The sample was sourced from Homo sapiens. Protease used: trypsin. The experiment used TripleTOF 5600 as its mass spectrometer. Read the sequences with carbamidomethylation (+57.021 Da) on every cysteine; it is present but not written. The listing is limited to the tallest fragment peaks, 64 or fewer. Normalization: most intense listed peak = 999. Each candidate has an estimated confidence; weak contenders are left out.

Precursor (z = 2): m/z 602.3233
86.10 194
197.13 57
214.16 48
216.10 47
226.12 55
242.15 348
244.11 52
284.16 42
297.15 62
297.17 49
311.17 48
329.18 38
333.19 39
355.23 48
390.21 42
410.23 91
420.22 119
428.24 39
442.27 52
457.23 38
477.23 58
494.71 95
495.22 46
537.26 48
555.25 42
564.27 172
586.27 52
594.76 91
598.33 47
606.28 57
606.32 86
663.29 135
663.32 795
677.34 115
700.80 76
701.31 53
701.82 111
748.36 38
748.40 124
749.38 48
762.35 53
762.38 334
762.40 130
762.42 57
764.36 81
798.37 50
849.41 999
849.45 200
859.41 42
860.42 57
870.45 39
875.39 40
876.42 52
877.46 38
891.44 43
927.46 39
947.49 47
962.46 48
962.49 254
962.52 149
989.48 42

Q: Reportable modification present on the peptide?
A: Modifications to report: none.

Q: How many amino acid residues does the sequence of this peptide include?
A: Peptide length = 12 residues.

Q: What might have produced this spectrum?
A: GALLSVGWSTGR
Reliability: 99%

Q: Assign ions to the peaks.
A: 86.10 -> imm L/I, 214.16 -> a3, 242.15 -> b3, 244.11 -> GW internal, 333.19 -> y3, 355.23 -> b4, 420.22 -> y4, 442.27 -> b5, 663.32 -> y6, 762.38 -> y7, 849.41 -> y8, 962.49 -> y9

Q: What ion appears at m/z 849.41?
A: The signal at m/z 849.41 corresponds to y8, namely the last 8 residues (SVGWSTGR), charge 1+.

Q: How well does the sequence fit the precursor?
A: Theoretical m/z = 602.3277, thus error = -7.2 ppm.